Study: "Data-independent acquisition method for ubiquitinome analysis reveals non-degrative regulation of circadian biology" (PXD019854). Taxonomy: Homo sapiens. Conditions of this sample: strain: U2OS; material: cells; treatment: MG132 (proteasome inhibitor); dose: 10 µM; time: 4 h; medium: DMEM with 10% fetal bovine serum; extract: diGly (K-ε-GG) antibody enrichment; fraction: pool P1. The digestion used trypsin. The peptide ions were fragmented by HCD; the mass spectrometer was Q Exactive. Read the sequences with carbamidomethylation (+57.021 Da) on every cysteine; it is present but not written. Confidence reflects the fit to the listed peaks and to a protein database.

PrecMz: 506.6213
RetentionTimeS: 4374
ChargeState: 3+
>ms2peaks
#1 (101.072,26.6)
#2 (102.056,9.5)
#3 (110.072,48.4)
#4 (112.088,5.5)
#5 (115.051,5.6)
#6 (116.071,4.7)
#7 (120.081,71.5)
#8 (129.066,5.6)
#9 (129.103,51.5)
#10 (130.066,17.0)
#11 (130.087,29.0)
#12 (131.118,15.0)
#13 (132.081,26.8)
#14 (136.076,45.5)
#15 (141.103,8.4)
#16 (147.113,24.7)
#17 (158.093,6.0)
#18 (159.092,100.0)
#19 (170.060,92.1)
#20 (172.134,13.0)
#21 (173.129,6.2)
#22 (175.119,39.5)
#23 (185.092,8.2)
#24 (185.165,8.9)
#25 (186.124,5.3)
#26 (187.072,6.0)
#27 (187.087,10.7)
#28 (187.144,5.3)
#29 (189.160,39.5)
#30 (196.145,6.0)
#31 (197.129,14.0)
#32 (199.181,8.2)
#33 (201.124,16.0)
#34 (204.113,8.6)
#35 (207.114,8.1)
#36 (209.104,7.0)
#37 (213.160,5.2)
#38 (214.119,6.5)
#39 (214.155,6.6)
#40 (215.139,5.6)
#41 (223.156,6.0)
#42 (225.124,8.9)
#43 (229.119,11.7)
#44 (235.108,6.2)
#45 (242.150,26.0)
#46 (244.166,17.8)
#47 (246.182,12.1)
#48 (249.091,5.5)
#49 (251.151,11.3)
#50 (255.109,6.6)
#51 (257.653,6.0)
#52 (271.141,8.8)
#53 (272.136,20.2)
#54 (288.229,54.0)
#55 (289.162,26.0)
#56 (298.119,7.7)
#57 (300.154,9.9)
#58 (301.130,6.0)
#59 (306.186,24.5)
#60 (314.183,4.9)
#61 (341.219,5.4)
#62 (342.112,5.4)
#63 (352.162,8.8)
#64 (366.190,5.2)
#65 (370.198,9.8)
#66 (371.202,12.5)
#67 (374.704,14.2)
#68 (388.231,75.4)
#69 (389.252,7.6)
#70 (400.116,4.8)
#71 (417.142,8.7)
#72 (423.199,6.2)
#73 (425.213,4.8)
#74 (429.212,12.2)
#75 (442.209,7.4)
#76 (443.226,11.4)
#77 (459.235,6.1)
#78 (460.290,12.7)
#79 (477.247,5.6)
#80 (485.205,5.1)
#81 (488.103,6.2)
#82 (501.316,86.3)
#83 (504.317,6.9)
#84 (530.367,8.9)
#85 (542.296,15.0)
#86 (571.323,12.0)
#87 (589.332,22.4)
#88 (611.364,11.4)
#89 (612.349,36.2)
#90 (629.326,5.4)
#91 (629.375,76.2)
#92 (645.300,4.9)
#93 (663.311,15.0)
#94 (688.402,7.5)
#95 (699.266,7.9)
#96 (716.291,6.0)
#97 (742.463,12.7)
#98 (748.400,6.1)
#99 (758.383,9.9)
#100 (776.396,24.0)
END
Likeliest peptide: FSK[GG]GEILQIVNR [99%]
Modified residues: a diglycine remnant of ubiquitin on K3
Elemental formula: C67H112N20O20
Calculated mass: 1516.8362 Da
Precursor error: +3.9 ppm
Share of listed intensity explained: 37%
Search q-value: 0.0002
Protein: Protein PALS2 (PALS2, Q9NZW5)
Position in protein: 243-254
Protein's organism: Homo sapiens
Residues the ladder does not order: F1-S2, G4-E5
Matched peaks:
  175.12 y1
  289.16 y2
  388.23 y3
  501.32 y4
  629.38 y5
  742.46 y6
  235.11 b2
  477.25 b3
  663.31 b5
  776.40 b6
  158.09 y1-NH3
  272.14 y2-NH3
  371.20 y3-NH3
  612.35 y5-NH3
  459.24 b3-H2O
  645.30 b5-H2O
  758.38 b6-H2O
  207.11 a2
  748.40 a6
  300.15 GEI internal
  341.22 QIV internal
  429.21 K[GG]GE internal
  542.30 K[GG]GEI internal
  101.07 immonium Q
  102.06 immonium E
  112.09 immonium R-NH3
  120.08 immonium F